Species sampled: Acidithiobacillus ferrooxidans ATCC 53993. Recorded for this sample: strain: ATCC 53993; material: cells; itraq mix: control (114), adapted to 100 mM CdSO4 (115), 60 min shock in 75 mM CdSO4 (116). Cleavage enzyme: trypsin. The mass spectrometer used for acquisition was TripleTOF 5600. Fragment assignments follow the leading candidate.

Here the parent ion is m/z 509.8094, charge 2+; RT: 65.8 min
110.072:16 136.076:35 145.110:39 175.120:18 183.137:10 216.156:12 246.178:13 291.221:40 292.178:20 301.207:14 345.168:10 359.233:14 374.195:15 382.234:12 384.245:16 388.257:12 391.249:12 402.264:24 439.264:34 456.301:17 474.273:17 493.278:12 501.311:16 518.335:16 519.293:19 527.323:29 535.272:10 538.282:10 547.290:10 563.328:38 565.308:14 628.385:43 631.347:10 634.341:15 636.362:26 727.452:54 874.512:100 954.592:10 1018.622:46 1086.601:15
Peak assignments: 175.120 = y1, 359.233 = y3, 456.301 = y4, 527.323 = y5, 628.385 = y6, 727.452 = y7, 292.178 = b1, 391.249 = b2, 563.328 = b4, 439.264 = y4-NH3, 1018.622 = precursor, 145.110 = whole tag
Possible sequences: {"(itraq4)-FVTAPIAR": 0.99}
Chemical formula: C45[13C]3H79N12[15N]O11 | Monoisotopic mass: 1017.6093 Da | Explained intensity: 41% | Bonds covered: 6 of 7 | Source protein: Histidinol-phosphatase (DN052_03865, A0A2W1K5J2) | Location: 116-123 | Species: Acidithiobacillus ferrooxidans | Order not shown by the fragments: I6-A7